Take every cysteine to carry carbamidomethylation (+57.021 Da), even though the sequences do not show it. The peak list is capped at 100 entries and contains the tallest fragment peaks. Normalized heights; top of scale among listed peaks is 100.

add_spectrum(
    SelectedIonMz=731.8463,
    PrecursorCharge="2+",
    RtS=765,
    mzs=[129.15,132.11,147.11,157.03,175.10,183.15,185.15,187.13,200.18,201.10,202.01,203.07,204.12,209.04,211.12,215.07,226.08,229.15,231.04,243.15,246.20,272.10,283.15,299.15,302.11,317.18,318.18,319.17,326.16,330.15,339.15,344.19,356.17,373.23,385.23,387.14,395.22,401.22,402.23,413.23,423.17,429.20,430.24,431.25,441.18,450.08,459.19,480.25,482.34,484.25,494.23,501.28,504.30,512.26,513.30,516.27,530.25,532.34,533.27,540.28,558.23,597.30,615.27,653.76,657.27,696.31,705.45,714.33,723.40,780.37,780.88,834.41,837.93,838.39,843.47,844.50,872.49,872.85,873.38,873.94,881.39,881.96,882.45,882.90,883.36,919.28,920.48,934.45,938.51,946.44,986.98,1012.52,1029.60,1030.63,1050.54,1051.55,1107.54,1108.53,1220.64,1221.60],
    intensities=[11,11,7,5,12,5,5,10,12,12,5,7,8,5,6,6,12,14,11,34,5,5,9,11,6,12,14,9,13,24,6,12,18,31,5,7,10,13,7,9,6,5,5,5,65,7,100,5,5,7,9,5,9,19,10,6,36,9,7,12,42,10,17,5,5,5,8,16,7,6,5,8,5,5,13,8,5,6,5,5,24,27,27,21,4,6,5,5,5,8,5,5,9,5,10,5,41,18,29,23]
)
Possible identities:
1) NQLGSEEGFQPEK 0.98
Mods: none | Elemental formula: C62H95N17O24 | Matched intensity: 26% | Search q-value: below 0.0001 | Protein: Redoxin domain protein (Nmar_0817, A9A5K2) | Taxon: Nitrosopumilus maritimus | Observed mass: 1461.678 Da | Residues the ladder does not order: N1-Q2, S5-E6, G8-F9, P11-E12
Identified fragments:
mz,ion
129.15,y1-H2O
147.11,y1
215.07,a2
226.08,b2-NH3
243.15,b2
339.15,b3-NH3
356.17,b3 or y3-NH3
373.23,y3
385.23,a4
395.22,b4-H2O
413.23,b4
484.25,y4-NH3
501.28,y4
705.45,y6
834.41,y7
934.45,a9
946.44,y8-NH3
1050.54,y9
1051.55,y9 isotope
1107.54,y10
1108.53,y10 isotope
1220.64,y11
1221.60,y11 isotope

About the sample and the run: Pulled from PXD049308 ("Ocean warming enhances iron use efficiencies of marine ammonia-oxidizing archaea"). The sample material stems from Nitrosopumilus maritimus SCM1. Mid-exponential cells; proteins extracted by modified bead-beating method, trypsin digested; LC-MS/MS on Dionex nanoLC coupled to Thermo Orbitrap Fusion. The sample: strain: SCM1; material: whole cells; medium: trace metal clean medium with 1 mM ammonia. Protease for the digest: trypsin. The spectra were recorded on Orbitrap Fusion. Fragment tolerance: 0.5 m/z.